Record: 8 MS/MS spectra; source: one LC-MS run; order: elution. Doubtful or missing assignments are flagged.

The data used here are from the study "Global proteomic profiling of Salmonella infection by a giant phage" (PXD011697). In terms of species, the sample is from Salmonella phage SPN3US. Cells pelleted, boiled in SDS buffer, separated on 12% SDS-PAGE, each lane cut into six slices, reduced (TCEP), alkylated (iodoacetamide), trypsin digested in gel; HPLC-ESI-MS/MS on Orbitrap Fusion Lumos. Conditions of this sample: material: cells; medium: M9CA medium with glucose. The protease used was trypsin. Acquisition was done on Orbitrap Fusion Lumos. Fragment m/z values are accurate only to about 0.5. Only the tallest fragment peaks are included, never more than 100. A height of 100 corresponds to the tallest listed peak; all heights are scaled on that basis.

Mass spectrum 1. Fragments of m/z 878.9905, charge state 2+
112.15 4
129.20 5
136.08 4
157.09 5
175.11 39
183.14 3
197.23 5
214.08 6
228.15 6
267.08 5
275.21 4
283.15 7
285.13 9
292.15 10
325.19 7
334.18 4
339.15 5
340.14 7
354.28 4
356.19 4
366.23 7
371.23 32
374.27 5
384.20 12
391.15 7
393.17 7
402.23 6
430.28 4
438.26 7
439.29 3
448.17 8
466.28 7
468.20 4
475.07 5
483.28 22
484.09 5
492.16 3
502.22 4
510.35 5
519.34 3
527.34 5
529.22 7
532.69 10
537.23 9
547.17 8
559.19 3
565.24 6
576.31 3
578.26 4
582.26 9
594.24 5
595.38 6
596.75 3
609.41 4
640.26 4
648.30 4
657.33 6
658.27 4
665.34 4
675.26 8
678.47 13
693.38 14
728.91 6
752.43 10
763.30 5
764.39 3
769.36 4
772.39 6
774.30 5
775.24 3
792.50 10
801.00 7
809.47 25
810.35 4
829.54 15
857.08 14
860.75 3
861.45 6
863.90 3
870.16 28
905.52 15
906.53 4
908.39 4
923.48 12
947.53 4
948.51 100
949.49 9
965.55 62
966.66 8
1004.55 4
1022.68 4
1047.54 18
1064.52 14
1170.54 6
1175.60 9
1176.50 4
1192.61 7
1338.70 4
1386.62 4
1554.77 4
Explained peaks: 129.20 [a2], 136.08 [immonium Y], 175.11 [y1], 214.08 [b3], 283.15 [b4-H2O], 354.28 [y3-NH3], 371.23 [y3], 374.27 [a5], 384.20 [b5-H2O], 402.23 [b5], 483.28 [y8 2+], 510.35 [y4-NH3], 527.34 [y4], 532.69 [y9 2+], 537.23 [a6], 547.17 [b6-H2O], 565.24 [b6], 609.41 [y5-NH3], 665.34 [a7], 675.26 [b7-H2O], 678.47 [y11 2+], 693.38 [b7], 752.43 [y6-NH3], 769.36 [y6], 774.30 [b8-H2O], 792.50 [b8], 829.54 [y15 2+], 861.45 [a9], 870.16 [precursor-H2O 2+], 947.53 [y8-H2O], 948.51 [y8-NH3], 949.49 [y8-NH3 iso1], 965.55 [y8], 966.66 [y8 iso1], 1047.54 [y9-NH3], 1064.52 [y9], 1175.60 [y10-NH3], 1176.50 [y10-NH3 iso1], 1192.61 [y10], 1338.70 [y11-NH3], 1386.62 [b13]
Possible identities:
  VGGSTYQVPVE(me)VRPVR: 0.90

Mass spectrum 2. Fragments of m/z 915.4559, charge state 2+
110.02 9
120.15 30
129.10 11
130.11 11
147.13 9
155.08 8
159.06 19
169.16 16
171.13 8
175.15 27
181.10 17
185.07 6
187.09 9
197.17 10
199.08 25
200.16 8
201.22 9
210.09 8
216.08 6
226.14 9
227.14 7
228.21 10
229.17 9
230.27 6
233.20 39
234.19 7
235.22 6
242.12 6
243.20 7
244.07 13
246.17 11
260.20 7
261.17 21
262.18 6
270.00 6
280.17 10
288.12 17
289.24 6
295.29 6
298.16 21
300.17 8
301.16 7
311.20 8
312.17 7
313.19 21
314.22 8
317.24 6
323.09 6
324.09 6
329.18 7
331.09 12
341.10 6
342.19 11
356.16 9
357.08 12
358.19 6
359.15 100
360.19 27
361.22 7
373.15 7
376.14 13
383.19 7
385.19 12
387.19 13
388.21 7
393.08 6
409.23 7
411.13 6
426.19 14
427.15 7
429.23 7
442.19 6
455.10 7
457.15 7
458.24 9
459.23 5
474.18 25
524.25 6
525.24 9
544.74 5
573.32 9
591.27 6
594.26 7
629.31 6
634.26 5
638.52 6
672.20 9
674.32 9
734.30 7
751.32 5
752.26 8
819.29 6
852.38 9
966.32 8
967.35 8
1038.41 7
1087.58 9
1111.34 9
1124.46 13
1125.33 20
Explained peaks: 110.02 [immonium H], 169.16 [a2], 175.15 [y1], 197.17 [b2], 280.17 [b3-H2O], 298.16 [b3], 356.16 [y3-NH3], 373.15 [y3], 383.19 [a4], 411.13 [b4], 457.15 [y4-NH3], 474.18 [y4], 525.24 [b5], 734.30 [y6-H2O], 752.26 [y6]
Possible identities:
  (+26)-GITINTSHVEYDTPTR: 0.40

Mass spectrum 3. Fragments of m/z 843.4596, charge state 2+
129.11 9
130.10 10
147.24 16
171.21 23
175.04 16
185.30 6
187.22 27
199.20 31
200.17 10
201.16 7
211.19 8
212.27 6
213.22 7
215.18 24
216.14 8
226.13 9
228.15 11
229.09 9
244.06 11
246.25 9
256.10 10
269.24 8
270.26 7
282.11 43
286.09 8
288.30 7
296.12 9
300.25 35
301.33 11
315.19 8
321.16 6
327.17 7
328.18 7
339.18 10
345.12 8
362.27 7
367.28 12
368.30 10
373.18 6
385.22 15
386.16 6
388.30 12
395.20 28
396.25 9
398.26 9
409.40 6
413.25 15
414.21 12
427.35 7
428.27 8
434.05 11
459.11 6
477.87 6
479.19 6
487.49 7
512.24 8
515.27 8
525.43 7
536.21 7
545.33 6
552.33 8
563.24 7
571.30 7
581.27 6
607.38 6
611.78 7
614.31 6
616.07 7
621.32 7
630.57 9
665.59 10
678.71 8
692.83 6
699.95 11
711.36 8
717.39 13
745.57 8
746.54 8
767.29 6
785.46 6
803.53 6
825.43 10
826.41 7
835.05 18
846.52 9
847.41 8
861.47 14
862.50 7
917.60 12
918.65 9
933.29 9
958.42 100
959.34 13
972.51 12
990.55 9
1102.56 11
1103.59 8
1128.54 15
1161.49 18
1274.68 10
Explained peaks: 129.11 [y1-H2O], 130.10 [y1-NH3], 147.24 [y1], 171.21 [a2], 199.20 [b2], 228.15 [y2-H2O], 246.25 [y2], 282.11 [b3-H2O], 300.25 [b3], 388.30 [y4], 413.25 [b4], 614.31 [y6-NH3], 745.57 [y7], 846.52 [y8], 917.60 [y9], 918.65 [y9 iso1]
Possible identities:
  VVTIINEATNQN(deam)AAVK: 0.55
  VVTIINEATN(deam)QNAAVK: 0.25
  VVTIINEATNQ(deam)NAAVK: 0.15
Positional isomers that this scan does not fully resolve.

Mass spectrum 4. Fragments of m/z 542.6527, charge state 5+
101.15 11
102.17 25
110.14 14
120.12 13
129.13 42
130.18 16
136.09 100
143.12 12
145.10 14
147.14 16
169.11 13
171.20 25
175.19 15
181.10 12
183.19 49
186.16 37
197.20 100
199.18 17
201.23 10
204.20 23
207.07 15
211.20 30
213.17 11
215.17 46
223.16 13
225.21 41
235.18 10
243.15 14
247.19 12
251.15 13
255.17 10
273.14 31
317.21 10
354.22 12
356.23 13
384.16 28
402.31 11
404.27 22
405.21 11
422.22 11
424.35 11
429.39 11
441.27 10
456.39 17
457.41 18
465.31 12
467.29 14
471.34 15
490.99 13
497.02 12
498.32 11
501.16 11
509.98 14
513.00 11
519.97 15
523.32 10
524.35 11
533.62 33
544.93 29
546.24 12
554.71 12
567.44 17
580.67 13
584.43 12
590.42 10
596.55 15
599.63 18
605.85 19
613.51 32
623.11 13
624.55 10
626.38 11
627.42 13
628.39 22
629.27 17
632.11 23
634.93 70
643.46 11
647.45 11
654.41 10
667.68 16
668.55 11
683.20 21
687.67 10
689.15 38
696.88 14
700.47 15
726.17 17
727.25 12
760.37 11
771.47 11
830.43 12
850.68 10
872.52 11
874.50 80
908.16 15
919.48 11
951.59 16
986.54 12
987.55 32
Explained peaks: 110.14 [immonium H], 120.12 [immonium F], 129.13 [y1-H2O], 136.09 [immonium Y], 147.14 [y1], 186.16 [y2-H2O], 204.20 [y2], 215.17 [a2], 225.21 [b2-H2O], 243.15 [b2], 317.21 [y3], 404.27 [y4], 634.93 [y17 3+], 654.41 [y6], 689.15 [y18 3+], 700.47 [y12 2+], 850.68 [y15 2+], 908.16 [y16 2+], 951.59 [y17 2+]
Possible identities:
  ELESGQYSDGDKHAFDQM(ox)LHSLGK picked at isotope +1: 0.99

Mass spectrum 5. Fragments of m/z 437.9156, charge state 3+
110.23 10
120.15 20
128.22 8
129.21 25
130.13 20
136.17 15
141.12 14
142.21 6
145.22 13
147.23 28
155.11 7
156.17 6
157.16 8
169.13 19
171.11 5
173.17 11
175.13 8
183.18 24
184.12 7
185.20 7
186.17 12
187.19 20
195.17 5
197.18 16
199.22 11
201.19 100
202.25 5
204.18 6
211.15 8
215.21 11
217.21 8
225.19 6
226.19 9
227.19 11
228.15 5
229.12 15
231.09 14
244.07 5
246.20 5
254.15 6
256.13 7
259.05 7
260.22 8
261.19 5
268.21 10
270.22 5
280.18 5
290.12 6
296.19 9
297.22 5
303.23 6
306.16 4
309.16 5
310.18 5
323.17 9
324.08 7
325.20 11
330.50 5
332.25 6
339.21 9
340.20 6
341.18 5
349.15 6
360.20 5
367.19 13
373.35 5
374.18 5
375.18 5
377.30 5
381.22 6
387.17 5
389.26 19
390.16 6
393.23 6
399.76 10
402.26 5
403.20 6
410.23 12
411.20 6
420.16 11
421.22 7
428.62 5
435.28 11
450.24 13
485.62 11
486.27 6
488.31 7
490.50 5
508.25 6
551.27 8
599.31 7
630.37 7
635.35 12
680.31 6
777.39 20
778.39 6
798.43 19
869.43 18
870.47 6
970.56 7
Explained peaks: 120.15 [immonium F], 136.17 [immonium Y], 147.23 [y1], 201.19 [a2], 229.12 [b2], 246.20 [y2], 303.23 [y3], 339.21 [b6 2+], 399.76 [y6 2+ or y10 3+], 435.28 [y7 2+], 450.24 [y4], 485.62 [y8 2+], 635.35 [y5], 798.43 [y6], 869.43 [y7], 870.47 [y7 iso1], 970.56 [y8]
Possible identities:
  DLLTAYK(cam)FGVK: 0.75

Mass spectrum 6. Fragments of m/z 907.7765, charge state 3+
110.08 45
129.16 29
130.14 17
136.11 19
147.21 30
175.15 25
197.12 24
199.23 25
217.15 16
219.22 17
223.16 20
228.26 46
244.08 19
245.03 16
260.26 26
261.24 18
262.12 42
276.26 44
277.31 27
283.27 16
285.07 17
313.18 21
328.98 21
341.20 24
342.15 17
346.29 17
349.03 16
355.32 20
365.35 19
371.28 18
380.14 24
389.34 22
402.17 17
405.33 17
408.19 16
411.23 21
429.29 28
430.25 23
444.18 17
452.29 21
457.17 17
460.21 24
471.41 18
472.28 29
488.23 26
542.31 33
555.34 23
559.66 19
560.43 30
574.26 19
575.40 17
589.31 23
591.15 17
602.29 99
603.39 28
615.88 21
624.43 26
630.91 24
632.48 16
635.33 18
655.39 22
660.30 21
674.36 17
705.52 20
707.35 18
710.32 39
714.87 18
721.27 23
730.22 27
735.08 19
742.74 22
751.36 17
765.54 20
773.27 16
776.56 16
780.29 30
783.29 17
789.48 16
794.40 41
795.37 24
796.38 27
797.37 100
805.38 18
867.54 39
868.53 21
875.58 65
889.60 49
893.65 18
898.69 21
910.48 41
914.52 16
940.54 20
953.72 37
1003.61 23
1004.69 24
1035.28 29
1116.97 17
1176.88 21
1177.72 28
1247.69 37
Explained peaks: 110.08 [immonium H], 136.11 [immonium Y], 175.15 [y1], 228.26 [b3], 472.28 [b5-NH3], 602.29 [y5], 603.39 [y5 iso1], 635.33 [b6-NH3], 742.74 [y13 2+], 797.37 [b7-H2O], 867.54 [y7], 868.53 [y7 iso1], 953.72 [y17 2+], 1035.28 [y18 2+], 1176.88 [y10], 1247.69 [y11]
Possible identities:
  GGLM(ox)NYYGTTYHVAPVIHQPGIC(cam)R picked at isotope +1: 0.99

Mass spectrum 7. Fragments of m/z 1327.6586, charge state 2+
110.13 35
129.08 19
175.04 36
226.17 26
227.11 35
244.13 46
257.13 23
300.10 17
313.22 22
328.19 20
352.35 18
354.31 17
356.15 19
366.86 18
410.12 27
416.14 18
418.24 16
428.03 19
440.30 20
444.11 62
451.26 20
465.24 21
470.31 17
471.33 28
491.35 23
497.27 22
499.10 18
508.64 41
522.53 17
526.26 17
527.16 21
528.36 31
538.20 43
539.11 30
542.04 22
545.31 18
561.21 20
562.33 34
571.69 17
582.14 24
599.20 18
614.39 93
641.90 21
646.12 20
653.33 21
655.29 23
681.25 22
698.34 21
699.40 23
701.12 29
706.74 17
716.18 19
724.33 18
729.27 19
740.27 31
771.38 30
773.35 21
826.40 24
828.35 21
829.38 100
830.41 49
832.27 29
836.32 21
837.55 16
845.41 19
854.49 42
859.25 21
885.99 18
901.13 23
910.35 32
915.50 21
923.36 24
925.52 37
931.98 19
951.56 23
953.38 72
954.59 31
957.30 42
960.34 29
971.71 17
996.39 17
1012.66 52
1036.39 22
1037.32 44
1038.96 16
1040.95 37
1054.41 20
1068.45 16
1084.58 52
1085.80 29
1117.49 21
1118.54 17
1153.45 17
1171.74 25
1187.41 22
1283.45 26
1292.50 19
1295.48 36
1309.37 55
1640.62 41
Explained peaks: 110.13 [immonium H], 175.04 [y1], 313.22 [b3], 410.12 [b4-H2O], 428.03 [b4], 471.33 [a5], 499.10 [b5], 562.33 [y4], 699.40 [b7-H2O], 826.40 [a8], 829.38 [y7], 830.41 [y7 iso1], 836.32 [b8-H2O], 854.49 [b8], 953.38 [b9], 957.30 [y8], 1012.66 [y18 2+], 1084.58 [b10]
Possible identities:
  AQIDAMSHVMFGGITHQPAVNLC(cam)R picked at isotope +1: 0.85

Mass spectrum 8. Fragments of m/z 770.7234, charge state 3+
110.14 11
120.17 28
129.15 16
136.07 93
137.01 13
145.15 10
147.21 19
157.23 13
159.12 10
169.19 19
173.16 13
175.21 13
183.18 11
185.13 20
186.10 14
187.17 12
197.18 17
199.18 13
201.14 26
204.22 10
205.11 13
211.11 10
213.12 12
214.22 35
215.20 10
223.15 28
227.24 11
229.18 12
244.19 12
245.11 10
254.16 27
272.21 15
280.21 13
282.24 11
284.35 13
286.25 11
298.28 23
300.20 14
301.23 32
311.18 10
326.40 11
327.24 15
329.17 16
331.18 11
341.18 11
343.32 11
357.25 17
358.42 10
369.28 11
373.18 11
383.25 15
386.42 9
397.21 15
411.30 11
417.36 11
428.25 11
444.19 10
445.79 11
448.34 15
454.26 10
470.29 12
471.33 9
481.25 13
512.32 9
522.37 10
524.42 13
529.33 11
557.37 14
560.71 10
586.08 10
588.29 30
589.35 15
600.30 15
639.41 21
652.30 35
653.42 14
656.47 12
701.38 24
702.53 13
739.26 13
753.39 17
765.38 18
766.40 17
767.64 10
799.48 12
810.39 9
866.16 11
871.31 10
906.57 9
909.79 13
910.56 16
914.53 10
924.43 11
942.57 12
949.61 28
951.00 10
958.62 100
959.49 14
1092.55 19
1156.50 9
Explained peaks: 129.15 [y1-H2O], 136.07 [immonium Y], 147.21 [y1], 159.12 [b2], 204.22 [y2], 244.19 [a3], 254.16 [b3-H2O], 272.21 [b3], 301.23 [y3], 343.32 [b4], 652.30 [y6], 653.42 [y6 iso1], 765.38 [y7], 906.57 [y18 2+], 942.57 [b11], 1156.50 [y11]
Possible identities:
  ASLAGVSGLDALVGGNYIGM(diox)MPGK: 0.80
  ASLAGVSGLDALVGGNYIGMM(diox)PGK: 0.10
Positional isomers that this scan does not fully resolve.